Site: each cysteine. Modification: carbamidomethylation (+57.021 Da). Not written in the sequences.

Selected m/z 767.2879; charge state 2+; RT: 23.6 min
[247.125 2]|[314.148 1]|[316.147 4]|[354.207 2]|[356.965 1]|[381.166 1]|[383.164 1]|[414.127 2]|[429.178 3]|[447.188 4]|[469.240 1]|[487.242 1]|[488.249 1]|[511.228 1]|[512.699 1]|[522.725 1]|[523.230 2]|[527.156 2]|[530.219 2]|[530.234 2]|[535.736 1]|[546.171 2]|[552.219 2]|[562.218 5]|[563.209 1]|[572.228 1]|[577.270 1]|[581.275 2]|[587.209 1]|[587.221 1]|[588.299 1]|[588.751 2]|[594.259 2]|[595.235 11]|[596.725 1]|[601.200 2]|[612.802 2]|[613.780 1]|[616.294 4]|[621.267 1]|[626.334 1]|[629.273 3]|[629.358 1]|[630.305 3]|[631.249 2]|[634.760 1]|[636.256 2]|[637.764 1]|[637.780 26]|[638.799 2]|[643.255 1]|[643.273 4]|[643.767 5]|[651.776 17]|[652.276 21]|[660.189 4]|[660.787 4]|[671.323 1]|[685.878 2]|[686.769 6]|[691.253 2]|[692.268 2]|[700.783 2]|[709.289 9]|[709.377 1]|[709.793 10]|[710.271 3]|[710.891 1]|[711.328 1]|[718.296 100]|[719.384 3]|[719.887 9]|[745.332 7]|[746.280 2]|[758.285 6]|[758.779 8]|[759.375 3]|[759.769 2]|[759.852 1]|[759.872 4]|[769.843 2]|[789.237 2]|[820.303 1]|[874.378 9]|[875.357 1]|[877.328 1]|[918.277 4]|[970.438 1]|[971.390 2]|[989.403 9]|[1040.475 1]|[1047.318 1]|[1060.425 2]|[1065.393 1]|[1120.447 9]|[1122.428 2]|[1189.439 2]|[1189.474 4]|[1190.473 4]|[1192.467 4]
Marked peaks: 247.125 [y_2], 414.127 [y_3], 660.189 [y_5], 789.237 [y_6], 918.277 [y_7], 1047.318 [y_8], 487.242 [b_4], 616.294 [b_5], 745.332 [b_6], 874.378 [b_7], 989.403 [b_8], 1120.447 [b_9], 316.147 [y_3-H3PO4], 447.188 [y_4-H3PO4], 527.156 [y_4-H2O], 562.218 [y_5-H3PO4], 691.253 [y_6-H3PO4], 820.303 [y_7-H3PO4], 1192.467 [y_10-H3PO4], 660.787 [y_11-H3PO4²⁺], 354.207 [b_3-H2O], 469.240 [b_4-H2O], 429.178 [b_7-NH3²⁺], 971.390 [b_8-H2O], 552.219 [b_9-NH3²⁺], 1189.474 [b_10-H3PO4], 595.235 [b_10-H3PO4²⁺], 651.776 [b_11-H3PO4²⁺], 588.299 [a_5], 718.296 [prec-H3PO4²⁺], 758.285 [prec-H2O²⁺], 758.779 [prec-NH3²⁺], 652.276 [b_11-H3PO4²⁺ iso1], 1190.473 [b_10-H3PO4 iso1]
Candidates:
1. DKKDEEEDMS(+79.97)LD [confident]
Elemental formula: C57H93N14O31PS | Calculated monoisotopic mass: 1532.5590 Da | Precursor mass error: +1.5 ppm | Explained intensity: 61% | Bond coverage: 7 of 11 | Neutral mass: 1532.561 Da | Order not shown by the fragments: D1-D4, L11-D12

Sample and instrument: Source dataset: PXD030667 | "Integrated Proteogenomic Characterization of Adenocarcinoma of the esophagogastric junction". Sample from Homo sapiens. The enzyme used for digestion was trypsin. Measured on autoflex.